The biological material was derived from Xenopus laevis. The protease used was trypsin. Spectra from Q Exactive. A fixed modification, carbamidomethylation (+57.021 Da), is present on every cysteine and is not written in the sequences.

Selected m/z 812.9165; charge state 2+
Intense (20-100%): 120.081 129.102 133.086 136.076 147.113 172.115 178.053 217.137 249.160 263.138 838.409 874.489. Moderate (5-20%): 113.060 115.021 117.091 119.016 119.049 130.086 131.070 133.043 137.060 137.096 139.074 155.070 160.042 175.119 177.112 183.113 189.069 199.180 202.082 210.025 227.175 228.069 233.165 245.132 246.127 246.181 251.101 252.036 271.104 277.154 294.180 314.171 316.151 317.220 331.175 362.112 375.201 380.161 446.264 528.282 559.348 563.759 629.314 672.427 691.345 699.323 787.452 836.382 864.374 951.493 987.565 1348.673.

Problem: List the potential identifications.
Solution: LYSNCISDILEAVK (99%)

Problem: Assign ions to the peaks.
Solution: y1-H2O at 129.102, y1-NH3 at 130.086, imm. C(cam) at 133.043, imm. Y at 136.076, y1 at 147.113, y2 at 246.181, a2 at 249.160, b2 at 277.154, internal-LEA at 314.171, internal-ISD at 316.151, y3 at 317.220, internal-SNC at 362.112, y4 at 446.264, y5 at 559.348, y6 at 672.427, y7 at 787.452, y8 at 874.489, y9 at 987.565, y12 at 1348.673

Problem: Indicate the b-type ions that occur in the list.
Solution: b2.

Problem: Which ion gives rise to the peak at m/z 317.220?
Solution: Ion: y3. m/z: 317.220. Corresponds to the last 3 residues (AVK), charge 1+.

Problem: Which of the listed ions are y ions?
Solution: y1, y2, y3, y4, y5, y6, y7, y8, y9 and y12.

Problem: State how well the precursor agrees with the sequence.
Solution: The calculated m/z comes out at 812.9162, for an error of +0.4 ppm.